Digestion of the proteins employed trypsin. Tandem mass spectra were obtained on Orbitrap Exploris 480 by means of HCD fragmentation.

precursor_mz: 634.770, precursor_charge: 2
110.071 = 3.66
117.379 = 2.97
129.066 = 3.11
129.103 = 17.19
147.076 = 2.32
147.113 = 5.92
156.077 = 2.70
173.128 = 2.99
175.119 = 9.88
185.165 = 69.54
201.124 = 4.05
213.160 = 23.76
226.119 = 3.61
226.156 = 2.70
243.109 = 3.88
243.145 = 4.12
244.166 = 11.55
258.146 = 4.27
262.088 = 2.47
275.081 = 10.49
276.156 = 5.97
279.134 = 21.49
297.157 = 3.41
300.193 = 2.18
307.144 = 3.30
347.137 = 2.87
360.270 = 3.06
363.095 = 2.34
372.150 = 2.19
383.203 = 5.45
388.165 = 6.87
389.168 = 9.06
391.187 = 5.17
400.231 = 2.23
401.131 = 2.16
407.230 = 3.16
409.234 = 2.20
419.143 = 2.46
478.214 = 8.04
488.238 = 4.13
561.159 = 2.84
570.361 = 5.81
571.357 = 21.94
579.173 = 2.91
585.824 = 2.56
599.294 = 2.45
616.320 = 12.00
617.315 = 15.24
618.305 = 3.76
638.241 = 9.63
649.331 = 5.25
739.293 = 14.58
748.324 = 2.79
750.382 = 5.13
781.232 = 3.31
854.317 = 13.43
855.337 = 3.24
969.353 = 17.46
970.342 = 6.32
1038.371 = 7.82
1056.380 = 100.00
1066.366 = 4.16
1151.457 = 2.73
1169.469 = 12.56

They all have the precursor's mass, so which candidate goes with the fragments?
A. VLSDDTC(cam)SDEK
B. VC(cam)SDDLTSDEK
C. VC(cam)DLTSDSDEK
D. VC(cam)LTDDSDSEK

Best fit: A

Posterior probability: 0.99
Assigned peaks: 129.103 -> y1-H2O; 147.113 -> y1; 173.128 -> int LS-CO; 185.165 -> a2; 201.124 -> int LS; 213.160 -> b2; 258.146 -> y2-H2O; 262.088 -> int TC(cam); 276.156 -> y2; 300.193 -> b3; 363.095 -> int C(cam)SD; 391.187 -> y3; 419.143 -> y7-NH3^2; 478.214 -> y4; 638.241 -> y5; 739.293 -> y6; 854.317 -> y7; 969.353 -> y8; 1038.371 -> y9-H2O; 1056.380 -> y9; 1151.457 -> y10-H2O; 1169.469 -> y10